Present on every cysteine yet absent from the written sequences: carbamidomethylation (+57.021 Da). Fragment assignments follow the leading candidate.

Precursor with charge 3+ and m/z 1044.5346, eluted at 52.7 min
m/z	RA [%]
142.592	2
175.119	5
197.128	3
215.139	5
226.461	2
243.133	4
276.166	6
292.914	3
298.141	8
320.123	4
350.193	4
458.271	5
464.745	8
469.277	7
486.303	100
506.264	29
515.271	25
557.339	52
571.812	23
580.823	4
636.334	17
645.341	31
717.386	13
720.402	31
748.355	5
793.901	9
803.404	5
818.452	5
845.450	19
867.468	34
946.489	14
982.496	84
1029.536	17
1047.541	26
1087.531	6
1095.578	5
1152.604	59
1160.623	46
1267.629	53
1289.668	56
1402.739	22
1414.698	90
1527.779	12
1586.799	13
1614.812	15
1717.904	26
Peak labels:
486.303,y4+
1414.698,y12+
982.496,y8+
1152.604,y10+
1289.668,b12+
1267.629,y11+
557.339,y5+
1160.623,b11+
867.468,y7+
720.402,y6+
645.341,b12++
1717.904,b16+
1047.541,b10+
515.271,b10-H2O++
571.812,b11-H2O++
1402.739,b13+
845.450,b8+
1029.536,b10-H2O+
636.334,b12-H2O++
1614.812,y14+
946.489,b9+
717.386,b7+
1586.799,b15-H2O+
1527.779,y13+
793.901,b15-H2O++
464.745,b9-H2O++
469.277,y4-NH3+
276.166,y2+
1095.578,y9+
175.119,y1+
458.271,b4+
215.139,int TL
350.193,b7-H2O++
320.123,int FDG
243.133,int IE
197.128,int TL-H2O
Possible peptides:
1. RTLSSTAQTTIEIDSLFDGIDFYAPITR (prob. 0.99)
PTMs: none
Elemental formula: C139H219N35O47
Theoretical neutral mass: 3130.5823 Da
Error: -0.1 ppm
Share of listed intensity explained: 93%
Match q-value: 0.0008

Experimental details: The sample was obtained from Arabidopsis thaliana. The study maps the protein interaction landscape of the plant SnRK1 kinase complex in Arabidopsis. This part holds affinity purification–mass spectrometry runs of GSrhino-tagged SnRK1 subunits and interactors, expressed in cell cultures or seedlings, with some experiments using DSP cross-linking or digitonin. Proteins were digested with trypsin.